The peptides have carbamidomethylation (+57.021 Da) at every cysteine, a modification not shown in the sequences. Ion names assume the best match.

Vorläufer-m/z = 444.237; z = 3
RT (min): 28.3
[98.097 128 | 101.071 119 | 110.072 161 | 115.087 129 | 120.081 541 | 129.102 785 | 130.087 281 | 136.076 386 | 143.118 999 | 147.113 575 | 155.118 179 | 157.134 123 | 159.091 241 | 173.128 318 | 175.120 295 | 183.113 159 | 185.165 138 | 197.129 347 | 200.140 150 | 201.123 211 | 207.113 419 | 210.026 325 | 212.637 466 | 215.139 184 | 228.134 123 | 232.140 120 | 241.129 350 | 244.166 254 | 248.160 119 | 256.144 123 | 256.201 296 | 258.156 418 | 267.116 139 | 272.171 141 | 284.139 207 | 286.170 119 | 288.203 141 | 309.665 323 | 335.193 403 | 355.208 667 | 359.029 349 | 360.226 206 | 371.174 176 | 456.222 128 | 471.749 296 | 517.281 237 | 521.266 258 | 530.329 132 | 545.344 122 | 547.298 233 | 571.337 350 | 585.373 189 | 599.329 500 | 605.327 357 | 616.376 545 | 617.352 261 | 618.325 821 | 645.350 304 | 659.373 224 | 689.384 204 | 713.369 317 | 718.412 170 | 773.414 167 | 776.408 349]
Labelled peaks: 147.113 y1, 248.160 y2, 335.193 y3, 521.266 y4, 618.325 y5, 309.665 y5++, 258.156 b2, 355.208 b3, 599.329 b5, 713.369 b6, 129.102 y1-H2O, 130.087 y1-NH3, 241.129 b2-NH3, 571.337 a5, 371.174 int PWS, 456.222 int PPFN, 120.081 imm. F, 159.091 imm. W
Likeliest peptide: TRPPFNPWSTK
P(correct): 99%
PTMs: none
Chemical formula: C62H91N17O16
Monoisotopic mass: 1329.6830 Da
Source protein: Uncharacterized protein (TGGT1_230180, S7WIN8)
Precursor neutral mass: 1329.689 Da
Stretches of unproven order: T1-R2, P4-F5

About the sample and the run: The sample originates from Toxoplasma gondii GT1. The sample: material: tachyzoites. Enzyme: trypsin. Acquisition was done on Q Exactive.